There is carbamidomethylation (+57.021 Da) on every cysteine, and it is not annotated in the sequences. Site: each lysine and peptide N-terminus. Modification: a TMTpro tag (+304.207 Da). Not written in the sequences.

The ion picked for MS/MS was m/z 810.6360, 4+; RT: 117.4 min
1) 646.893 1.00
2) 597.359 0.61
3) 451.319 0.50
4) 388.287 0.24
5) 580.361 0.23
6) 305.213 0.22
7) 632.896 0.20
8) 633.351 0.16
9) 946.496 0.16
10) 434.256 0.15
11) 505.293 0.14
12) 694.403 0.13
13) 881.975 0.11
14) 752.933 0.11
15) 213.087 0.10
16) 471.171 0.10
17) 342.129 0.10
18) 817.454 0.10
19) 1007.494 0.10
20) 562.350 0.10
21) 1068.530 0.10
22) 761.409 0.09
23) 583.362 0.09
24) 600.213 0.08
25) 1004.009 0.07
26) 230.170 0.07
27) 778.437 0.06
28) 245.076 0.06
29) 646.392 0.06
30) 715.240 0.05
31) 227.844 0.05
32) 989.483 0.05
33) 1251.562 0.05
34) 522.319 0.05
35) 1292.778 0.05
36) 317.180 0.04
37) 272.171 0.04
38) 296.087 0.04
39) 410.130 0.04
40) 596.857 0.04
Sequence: EAQQKVPDEEENEES[Phospho]DNEK (prob. 90%)
Mods: phosphorylation on S15
Chemical formula: C113[13C]21H215N28[15N]6O55P
Calculated mass: 3238.5336 Da
Error: -5.8 ppm
Explained intensity: 77%
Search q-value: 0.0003
Protein: DNA topoisomerase 2-alpha (TOP2A, P11388)
Residues: 1092-1110
Organism: Homo sapiens
Stretches of unproven order: P7-D8, N12-D16
Ions assigned:
213.087  int PD
245.076  int DE
305.213  intact tag
342.129  int PDE
434.256  b1
451.319  y1
471.171  int PDEE
505.293  b2
562.350  y2-H2O
580.361  y2
597.359  b5^2
600.213  int PDEEE
633.351  b3
646.893  b6^2
694.403  y3
752.933  b8^2
761.409  b4
817.454  b9^2
881.975  b10^2
946.496  b11^2
1007.494  y6-H3PO4
1292.778  b6

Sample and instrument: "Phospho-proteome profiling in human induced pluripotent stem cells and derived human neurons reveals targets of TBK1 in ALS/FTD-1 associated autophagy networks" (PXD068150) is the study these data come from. The specimen is from Homo sapiens. Experimental condition: method: TMTpro 18-plex, Orbitrap HCD MS2. The enzyme used for digestion was trypsin. Fragmentation | HCD.